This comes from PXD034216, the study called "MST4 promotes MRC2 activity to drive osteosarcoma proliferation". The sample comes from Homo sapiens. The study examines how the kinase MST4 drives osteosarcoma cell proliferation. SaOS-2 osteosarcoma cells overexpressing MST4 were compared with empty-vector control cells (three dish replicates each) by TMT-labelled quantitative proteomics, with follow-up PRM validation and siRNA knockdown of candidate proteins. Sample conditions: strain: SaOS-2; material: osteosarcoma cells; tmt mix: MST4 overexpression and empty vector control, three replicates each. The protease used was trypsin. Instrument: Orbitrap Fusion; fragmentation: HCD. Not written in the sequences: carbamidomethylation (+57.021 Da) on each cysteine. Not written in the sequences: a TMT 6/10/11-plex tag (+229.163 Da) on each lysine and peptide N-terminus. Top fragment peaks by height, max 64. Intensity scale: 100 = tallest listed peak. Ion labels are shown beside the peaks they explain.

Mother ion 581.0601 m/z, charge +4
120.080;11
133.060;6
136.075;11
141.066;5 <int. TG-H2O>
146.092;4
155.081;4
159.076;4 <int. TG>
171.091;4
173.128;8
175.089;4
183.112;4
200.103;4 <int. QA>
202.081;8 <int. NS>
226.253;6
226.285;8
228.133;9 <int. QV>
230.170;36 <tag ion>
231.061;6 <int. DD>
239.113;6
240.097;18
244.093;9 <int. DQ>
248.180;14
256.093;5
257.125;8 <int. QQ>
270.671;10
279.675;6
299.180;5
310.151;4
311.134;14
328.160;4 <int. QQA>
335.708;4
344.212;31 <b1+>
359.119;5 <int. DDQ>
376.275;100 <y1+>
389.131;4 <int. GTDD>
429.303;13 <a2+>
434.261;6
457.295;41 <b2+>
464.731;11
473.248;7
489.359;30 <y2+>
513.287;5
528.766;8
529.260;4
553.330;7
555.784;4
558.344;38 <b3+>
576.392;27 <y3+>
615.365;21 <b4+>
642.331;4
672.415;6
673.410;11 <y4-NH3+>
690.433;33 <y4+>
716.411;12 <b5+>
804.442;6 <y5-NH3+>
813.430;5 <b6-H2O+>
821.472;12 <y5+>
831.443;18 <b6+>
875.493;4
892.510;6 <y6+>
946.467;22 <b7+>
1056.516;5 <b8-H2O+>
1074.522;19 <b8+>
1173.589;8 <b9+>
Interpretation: NITGTDDQVQQAMNSLK (prob. 0.99)
Modified residues: only the fixed ones | Molecular formula: C91[13C]8H167N25[15N]2O34S | Bonds covered: 15 of 16 | From protein: Pseudouridylate synthase 7 homolog (PUS7, Q96PZ0) | Location: 351-367 | Precursor neutral mass: 2320.211 Da